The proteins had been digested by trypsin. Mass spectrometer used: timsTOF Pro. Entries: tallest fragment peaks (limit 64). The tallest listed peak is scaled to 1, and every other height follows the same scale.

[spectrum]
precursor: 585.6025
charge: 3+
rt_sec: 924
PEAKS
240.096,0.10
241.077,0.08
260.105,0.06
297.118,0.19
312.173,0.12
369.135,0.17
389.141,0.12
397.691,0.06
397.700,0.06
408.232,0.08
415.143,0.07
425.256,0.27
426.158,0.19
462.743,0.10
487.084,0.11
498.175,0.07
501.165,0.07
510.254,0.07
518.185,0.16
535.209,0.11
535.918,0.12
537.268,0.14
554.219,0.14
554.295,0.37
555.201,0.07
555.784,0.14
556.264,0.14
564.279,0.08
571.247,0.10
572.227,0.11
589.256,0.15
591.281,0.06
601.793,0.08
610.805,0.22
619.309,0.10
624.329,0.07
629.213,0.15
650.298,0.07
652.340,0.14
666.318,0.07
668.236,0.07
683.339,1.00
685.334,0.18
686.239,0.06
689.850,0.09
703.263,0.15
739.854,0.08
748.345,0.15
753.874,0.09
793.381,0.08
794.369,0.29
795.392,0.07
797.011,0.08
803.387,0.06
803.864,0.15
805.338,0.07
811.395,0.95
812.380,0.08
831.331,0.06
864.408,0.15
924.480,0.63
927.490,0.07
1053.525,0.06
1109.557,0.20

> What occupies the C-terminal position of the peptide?
R, that is, arginine.

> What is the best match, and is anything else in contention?
1. MQEEQGQLQEELHR, firm, 99%

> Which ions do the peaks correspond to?
y2 = 312.173 | y3 = 425.256 | y4 = 554.295 | y5 = 683.339 | y6 = 811.395 | y7 = 924.480 | y7^2 = 462.743 | y9 = 1109.557 | y10^2 = 619.309 | y12^2 = 748.345 | y13^2 = 812.380 | b2 = 260.105 | b3 = 389.141 | b4 = 518.185 | b6 = 703.263 | y3-17 = 408.232 | y4-17 = 537.268 | y5-17 = 666.318 | y6-18 = 793.381 | y6-17 = 794.369 | y6-17^2 = 397.691 | y13-17^2 = 803.864 | b4-17 = 501.165 | b5-17 = 629.213 | b6-17 = 686.239

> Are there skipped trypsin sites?
None present.

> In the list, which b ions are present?
b2, b3, b4 and b6.